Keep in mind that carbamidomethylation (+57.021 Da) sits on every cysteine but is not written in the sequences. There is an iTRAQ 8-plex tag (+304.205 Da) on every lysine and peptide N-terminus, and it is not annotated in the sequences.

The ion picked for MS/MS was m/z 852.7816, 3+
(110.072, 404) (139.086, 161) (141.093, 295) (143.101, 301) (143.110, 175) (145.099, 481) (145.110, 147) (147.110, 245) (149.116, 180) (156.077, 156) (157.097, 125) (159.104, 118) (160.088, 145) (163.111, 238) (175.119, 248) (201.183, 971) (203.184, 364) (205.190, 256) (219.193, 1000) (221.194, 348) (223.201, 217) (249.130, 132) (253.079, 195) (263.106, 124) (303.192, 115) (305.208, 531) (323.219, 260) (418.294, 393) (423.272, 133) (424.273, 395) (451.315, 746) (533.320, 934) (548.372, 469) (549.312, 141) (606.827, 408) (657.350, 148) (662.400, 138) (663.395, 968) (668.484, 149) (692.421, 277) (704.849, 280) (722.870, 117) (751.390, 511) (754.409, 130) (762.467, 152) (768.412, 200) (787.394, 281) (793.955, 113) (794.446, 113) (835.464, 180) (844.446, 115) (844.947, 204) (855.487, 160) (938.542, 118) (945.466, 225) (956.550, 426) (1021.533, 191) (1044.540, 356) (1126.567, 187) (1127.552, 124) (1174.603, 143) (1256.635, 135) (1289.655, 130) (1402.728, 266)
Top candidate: KNMDDTMEQYGSPK
P(correct): 0.99
Lower-ranked matches: none close
Molecular formula: C88[13C]21H178N27[15N]3O35S2; Calculated mass: 2555.3128 Da; Precursor mass error: +4.0 ppm; Cleavages seen: 9 of 13; Neutral mass: 2555.323 Da; Order taken from the database: K1-D4, G11-S12
Peak identities:
(110.072, 404) [?] (139.086, 161) [?] (141.093, 295) [?] (143.101, 301) [?] (143.110, 175) [?] (145.099, 481) [?] (145.110, 147) [?] (147.110, 245) [?] (149.116, 180) [?] (156.077, 156) [?] (157.097, 125) [?] (159.104, 118) [?] (160.088, 145) [?] (163.111, 238) [?] (175.119, 248) [?] (201.183, 971) [?] (203.184, 364) [?] (205.190, 256) [?] (219.193, 1000) [?] (221.194, 348) [?] (223.201, 217) [?] (249.130, 132) [?] (253.079, 195) [?] (263.106, 124) [?] (303.192, 115) [?] (305.208, 531) [?] (323.219, 260) [?] (418.294, 393) [?] (423.272, 133) [?] (424.273, 395) [?] (451.315, 746) [y1] (533.320, 934) [?] (548.372, 469) [y2] (549.312, 141) [b4²⁺] (606.827, 408) [b5²⁺] (657.350, 148) [b6²⁺] (662.400, 138) [?] (663.395, 968) [?] (668.484, 149) [?] (692.421, 277) [y4] (704.849, 280) [?] (722.870, 117) [b7²⁺] (751.390, 511) [?] (754.409, 130) [?] (762.467, 152) [?] (768.412, 200) [?] (787.394, 281) [b8²⁺] (793.955, 113) [?] (794.446, 113) [?] (835.464, 180) [?] (844.446, 115) [?] (844.947, 204) [?] (855.487, 160) [y5] (938.542, 118) [?] (945.466, 225) [?] (956.550, 426) [?] (1021.533, 191) [?] (1044.540, 356) [?] (1126.567, 187) [?] (1127.552, 124) [?] (1174.603, 143) [?] (1256.635, 135) [?] (1289.655, 130) [?] (1402.728, 266) [?]

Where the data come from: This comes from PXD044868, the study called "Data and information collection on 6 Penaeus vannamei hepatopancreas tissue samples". Sample origin: Penaeus vannamei. Sample conditions: material: hepatopancreas; treatment: white spot syndrome virus infection; time: 12 h post infection. Proteolytic enzyme: trypsin. Run on Q Exactive HF.